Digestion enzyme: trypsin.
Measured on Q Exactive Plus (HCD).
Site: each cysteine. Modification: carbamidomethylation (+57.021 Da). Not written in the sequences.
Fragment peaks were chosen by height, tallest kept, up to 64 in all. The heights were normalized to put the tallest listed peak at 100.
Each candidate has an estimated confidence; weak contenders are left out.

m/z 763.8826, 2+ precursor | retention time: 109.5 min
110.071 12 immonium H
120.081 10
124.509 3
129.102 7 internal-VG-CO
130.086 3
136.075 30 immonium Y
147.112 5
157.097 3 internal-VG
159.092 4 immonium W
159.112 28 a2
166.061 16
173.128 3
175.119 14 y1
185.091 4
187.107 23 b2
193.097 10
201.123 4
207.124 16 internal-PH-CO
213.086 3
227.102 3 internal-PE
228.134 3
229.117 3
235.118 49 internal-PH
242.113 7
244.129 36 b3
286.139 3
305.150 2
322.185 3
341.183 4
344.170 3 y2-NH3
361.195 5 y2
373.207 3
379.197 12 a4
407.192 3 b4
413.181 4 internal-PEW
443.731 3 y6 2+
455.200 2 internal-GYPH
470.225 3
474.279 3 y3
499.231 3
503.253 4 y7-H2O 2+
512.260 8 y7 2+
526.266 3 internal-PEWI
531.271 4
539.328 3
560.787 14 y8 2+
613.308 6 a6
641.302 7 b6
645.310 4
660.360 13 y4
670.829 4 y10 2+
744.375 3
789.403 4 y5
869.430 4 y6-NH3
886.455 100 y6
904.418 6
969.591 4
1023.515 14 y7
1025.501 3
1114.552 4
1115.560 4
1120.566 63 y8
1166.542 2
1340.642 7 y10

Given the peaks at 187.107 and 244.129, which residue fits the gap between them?
The spacing comes out at 57.022. That corresponds to glycine (G), residue mass 57.021.

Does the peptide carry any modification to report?
No, nothing to report.

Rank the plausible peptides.
SVGYPHPEWIWR
Confidence: confident
Could also be: none

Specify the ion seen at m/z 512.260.
The annotation at m/z 512.260 is y7 2+, which stands for the last 7 residues (HPEWIWR), charge 2+.